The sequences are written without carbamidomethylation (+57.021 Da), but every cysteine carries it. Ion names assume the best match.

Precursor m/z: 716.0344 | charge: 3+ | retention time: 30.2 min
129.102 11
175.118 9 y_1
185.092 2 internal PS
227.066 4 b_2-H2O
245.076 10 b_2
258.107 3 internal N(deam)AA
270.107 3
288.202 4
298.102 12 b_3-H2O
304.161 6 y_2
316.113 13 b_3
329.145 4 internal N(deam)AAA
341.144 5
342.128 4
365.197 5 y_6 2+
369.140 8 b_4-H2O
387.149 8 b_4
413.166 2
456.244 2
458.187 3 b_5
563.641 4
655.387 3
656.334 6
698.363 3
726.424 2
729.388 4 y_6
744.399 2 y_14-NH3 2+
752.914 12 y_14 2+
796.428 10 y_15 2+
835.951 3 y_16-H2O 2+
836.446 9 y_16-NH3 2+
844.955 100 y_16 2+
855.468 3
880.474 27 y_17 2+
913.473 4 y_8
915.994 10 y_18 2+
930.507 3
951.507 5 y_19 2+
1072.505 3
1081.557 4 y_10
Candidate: EN(deam)AAAPSPVRAPAPSPAKEER (prob. 0.99)
PTMs: deamidation on N2
Precursor error: -0.0 ppm
Bonds covered: 11 of 20
Residues whose order the peaks leave open: E1-N2, P8-A11, P12-A13, P14-S15, P16-E19

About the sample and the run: The sample was sourced from Homo sapiens. Recorded for this sample: clinical group: histologically normal; time: adult; material: frontal cortex; extract: basic reversed-phase peptide fractionation; method: basic reversed-phase fractionation, LTQ Orbitrap Elite; fraction: 07. Enzyme used for proteolysis: trypsin. The peptide ions were fragmented by HCD.